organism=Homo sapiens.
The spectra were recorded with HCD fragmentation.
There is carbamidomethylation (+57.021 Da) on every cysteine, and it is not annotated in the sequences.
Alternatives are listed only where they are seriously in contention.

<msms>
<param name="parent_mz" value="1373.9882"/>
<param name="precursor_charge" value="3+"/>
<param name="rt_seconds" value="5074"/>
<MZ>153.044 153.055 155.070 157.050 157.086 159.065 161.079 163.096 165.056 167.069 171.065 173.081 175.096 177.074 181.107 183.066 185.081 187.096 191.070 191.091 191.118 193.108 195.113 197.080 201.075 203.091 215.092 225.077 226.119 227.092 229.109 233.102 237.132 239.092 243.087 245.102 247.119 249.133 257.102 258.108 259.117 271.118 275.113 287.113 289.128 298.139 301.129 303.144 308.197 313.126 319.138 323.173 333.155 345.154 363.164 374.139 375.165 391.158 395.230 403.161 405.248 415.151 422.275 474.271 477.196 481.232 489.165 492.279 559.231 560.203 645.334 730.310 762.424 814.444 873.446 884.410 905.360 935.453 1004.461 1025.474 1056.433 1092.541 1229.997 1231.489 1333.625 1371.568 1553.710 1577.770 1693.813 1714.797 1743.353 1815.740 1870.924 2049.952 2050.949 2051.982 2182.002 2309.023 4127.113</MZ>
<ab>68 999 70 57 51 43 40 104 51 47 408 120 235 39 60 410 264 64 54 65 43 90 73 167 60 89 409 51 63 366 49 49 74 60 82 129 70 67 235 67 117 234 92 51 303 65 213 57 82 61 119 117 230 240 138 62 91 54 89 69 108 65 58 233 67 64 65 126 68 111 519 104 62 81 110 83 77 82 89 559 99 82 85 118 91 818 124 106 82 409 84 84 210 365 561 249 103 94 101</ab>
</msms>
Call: EAPPPLSPPQPASPAEEDKMPPYDEQTQ[+0.9840]AFIDAAQEAR 30%; or EAPPPLSPPQPASPAEEDKMPPYDEQ[+0.9840]TQAFIDAAQEAR 20%; or another sequence or form 50%
These differ only in where the modification sits.
Observed mass: 4118.943 Da
Annotation under the best match:
298.139	b(3)
323.173	y(6)++
645.334	y(6)
873.446	y(8)
1553.710	y(28)++
1714.797	y(31)++
2050.949	y(18)
2051.982	b(20)-H2O
2182.002	y(19)